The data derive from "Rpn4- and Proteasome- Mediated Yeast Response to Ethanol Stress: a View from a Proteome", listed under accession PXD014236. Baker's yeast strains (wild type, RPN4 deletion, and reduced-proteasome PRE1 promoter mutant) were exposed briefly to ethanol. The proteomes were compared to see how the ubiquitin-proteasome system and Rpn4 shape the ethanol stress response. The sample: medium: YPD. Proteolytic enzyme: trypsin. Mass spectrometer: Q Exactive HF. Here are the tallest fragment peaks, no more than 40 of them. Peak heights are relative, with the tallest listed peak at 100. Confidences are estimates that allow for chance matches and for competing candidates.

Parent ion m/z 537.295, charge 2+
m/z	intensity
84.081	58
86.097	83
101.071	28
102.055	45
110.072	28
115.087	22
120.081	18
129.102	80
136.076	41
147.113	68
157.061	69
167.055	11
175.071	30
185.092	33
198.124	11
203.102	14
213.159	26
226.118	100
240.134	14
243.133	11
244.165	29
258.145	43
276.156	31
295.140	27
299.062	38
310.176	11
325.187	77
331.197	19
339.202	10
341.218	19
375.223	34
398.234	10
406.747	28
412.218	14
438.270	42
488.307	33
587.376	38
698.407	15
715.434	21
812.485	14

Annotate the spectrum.
imm(L/I) 86.097
y1-18 129.102
int PQV 325.187
b2-18 157.061
y1 147.113
imm(K-17) 84.081
imm(E) 102.055
y2-18 258.145
int PQVL 438.270
y5 587.376
y3 375.223
y4 488.307
y2 276.156
b2 175.071
y7^2+ 406.747
imm(Q) 101.071
y6 715.434
int QVL 341.218
y6-17 698.407
y7 812.485
int SPQV 412.218
y7-17^2+ 398.234

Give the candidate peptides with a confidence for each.
SSSPQVLVEK
Certainty: 99%